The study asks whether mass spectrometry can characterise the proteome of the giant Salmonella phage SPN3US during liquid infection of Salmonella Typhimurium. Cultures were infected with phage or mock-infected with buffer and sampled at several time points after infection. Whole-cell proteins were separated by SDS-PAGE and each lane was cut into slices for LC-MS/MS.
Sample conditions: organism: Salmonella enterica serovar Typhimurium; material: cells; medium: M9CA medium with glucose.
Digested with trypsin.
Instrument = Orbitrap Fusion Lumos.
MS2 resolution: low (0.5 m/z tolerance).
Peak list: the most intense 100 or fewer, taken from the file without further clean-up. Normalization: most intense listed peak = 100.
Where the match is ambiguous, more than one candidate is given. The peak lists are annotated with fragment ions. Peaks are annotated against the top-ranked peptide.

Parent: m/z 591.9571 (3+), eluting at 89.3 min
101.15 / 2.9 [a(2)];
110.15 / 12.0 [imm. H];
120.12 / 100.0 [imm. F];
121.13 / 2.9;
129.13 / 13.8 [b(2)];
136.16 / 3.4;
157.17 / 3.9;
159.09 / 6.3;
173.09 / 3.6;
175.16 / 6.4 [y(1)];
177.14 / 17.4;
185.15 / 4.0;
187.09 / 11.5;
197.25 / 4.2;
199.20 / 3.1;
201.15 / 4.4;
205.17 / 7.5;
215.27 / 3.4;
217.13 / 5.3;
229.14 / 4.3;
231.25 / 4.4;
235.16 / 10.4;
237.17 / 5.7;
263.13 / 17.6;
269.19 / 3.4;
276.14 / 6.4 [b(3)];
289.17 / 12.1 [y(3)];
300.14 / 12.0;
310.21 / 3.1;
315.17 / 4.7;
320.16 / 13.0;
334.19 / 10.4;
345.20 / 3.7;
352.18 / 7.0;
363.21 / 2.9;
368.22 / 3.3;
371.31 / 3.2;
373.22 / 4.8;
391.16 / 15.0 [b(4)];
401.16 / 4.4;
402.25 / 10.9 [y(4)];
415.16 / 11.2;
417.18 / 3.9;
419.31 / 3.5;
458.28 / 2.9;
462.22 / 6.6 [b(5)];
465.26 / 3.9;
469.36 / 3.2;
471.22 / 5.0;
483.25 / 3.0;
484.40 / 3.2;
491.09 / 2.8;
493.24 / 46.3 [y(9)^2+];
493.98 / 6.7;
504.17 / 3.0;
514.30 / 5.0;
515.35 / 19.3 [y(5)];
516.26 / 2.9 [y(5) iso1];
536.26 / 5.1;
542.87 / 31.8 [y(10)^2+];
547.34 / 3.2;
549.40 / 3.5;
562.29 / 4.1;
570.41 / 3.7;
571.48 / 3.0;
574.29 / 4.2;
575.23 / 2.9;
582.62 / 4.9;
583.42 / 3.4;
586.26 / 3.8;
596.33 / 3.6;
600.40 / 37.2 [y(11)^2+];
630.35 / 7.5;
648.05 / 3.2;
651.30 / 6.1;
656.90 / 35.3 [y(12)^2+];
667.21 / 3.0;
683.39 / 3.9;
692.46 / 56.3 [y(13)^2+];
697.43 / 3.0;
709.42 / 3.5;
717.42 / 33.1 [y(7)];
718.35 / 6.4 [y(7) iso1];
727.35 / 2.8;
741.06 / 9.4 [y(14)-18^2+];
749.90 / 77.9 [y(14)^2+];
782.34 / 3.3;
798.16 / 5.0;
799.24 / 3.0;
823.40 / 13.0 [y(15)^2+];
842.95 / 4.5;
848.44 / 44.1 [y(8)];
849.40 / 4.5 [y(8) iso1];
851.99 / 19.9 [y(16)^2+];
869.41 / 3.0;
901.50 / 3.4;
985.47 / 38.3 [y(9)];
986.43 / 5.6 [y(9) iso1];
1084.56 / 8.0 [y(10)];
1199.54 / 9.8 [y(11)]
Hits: {"AGFDAIDVHMSDLLGGR": "almost certain"}
Mods: none | Precursor error: -1.2 ppm | Matched intensity: 66% | Backbone bonds with an ion: 14 of 16 | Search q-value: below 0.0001